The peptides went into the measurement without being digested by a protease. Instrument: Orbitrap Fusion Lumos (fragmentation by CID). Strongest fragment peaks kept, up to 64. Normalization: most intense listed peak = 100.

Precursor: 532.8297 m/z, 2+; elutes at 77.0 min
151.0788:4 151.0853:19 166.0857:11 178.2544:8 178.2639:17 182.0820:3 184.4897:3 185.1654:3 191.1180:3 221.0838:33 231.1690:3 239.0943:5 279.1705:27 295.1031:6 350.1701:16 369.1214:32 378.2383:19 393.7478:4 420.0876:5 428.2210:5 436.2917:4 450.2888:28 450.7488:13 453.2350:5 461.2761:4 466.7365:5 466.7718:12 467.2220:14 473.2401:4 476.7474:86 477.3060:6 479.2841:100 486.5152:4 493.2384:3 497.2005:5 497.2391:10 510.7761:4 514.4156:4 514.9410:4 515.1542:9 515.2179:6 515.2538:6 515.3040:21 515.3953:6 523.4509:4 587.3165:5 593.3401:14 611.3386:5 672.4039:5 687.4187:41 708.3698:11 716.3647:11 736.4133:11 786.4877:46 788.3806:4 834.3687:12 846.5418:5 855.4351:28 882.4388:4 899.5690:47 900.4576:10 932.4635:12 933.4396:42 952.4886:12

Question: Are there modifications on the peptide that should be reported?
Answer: No reportable modification.

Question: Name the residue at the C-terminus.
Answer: Phenylalanine (F).

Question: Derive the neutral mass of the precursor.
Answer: First m/z − 1.00728, then × 2: 1063.645 Da.

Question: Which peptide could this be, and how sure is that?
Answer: AFQKIVVLF 99%

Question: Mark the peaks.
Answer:
166.0857  y1
279.1705  y2
378.2383  y3
477.3060  y4
846.5418  y7
687.4187  b6
786.4877  b7
393.7478  b7++
899.5690  b8
450.2888  b8++
191.1180  a2
Likely also present: LPFDLRASF (2+, m/z 533.29): b4 473.2401, y5 593.3401, y6 708.3698, y7 855.4351, y8 952.4886